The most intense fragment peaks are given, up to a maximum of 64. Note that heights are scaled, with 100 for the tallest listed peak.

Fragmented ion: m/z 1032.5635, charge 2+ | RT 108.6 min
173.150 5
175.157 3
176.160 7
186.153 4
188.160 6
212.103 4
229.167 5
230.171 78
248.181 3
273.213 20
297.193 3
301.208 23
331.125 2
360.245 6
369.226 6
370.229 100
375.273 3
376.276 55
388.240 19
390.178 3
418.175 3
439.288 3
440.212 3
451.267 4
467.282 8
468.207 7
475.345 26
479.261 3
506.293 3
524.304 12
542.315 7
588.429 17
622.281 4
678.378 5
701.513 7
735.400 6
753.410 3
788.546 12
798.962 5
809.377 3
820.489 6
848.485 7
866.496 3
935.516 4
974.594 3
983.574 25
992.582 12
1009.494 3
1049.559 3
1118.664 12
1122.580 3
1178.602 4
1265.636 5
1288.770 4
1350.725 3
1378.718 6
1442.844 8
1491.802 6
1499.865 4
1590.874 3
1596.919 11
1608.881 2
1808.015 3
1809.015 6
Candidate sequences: {"(+229.16)-AS(+79.97)PGPGGLSGGESLLVK(+229.16)": 0.99}
PTMs: a TMT 6/10/11-plex tag on the N-terminus, phosphorylation on S2 and a TMT 6/10/11-plex tag on K17; Calculated mass: 2063.1070 Da; Precursor error: +2.7 ppm; Matched intensity: 78%; Cleavages seen: 11 of 16; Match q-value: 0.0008; Protein match: Striatin-4 (Strn4, P58404); Taxon: Mus musculus; Neutral mass: 2063.112 Da; Residues the ladder does not order: P5-G6, G7-L8, S9-E12
What each peak is: 212.103 = internal-GPG; 230.171 = intact tag; 273.213 = a1; 301.208 = b1; 331.125 = internal-SGGE; 370.229 = b2-H3PO4; 376.276 = y1; 440.212 = a2; 467.282 = b3-H3PO4; 468.207 = b2; 475.345 = y2; 479.261 = internal-PGPGGL; 524.304 = b4-H3PO4; 588.429 = y3; 622.281 = b4; 678.378 = b6-H3PO4; 701.513 = y4; 735.400 = b7-H3PO4; 788.546 = y5; 798.962 = y15++; 848.485 = b8-H3PO4; 935.516 = b9-H3PO4; 983.574 = parent-H3PO4++; 1049.559 = b11-H3PO4; 1118.664 = y9; 1178.602 = b12-H3PO4; 1265.636 = b13-H3PO4; 1288.770 = y11; 1378.718 = b14-H3PO4; 1442.844 = y13; 1491.802 = b15-H3PO4; 1499.865 = y14; 1590.874 = b16-H3PO4; 1596.919 = y15

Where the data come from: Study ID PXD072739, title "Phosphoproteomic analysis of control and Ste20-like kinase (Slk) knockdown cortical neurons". Sample: Mus musculus. Experimental condition: material: cultured cortical neurons; time: 14-15 days in vitro; medium: Basal Medium Eagle with B-27, FBS, glucose, L-glutamine; extract: phosphopeptide enrichment; mixed conditions: control vector (channels 126-128C) and Slk knockdown shRNA (channels 129N-131). The digest was prepared with trypsin. Mass spectrometer: Q Exactive. Fragmentation method: HCD.